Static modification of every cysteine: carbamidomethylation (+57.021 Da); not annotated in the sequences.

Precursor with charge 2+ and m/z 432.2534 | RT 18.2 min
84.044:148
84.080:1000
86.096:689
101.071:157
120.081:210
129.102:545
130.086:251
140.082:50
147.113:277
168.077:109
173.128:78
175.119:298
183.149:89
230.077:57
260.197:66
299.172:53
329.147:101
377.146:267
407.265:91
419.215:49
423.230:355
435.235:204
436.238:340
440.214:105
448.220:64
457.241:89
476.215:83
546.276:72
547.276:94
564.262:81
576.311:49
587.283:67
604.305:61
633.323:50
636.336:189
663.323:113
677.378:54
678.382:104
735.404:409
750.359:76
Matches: {"KVNDFIK": 0.60, "KVDNFIK": 0.35}
Precursor neutral mass: 862.492 Da
Ion assignments (first sequence): 147.113 is y1+ | 260.197 is y2+ | 407.265 is y3+ | 636.336 is y5+ | 735.404 is y6+ | 457.241 is b4+ | 604.305 is b5+ | 129.102 is y1-H2O+ | 130.086 is y1-NH3+ | 440.214 is b4-NH3+ | 587.283 is b5-NH3+ | 576.311 is a5+ | 329.147 is internal VND | 377.146 is internal NDF | 476.215 is internal VNDF | 84.080 is Imm-K-NH3 | 86.096 is Imm-L/I | 120.081 is Imm-F

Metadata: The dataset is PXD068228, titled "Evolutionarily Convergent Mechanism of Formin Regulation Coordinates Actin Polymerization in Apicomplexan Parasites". organism=Toxoplasma gondii ME49. The sample: strain: ME49; extract: in-gel tryptic digest. The proteins were cleaved with trypsin. Run on Orbitrap Eclipse.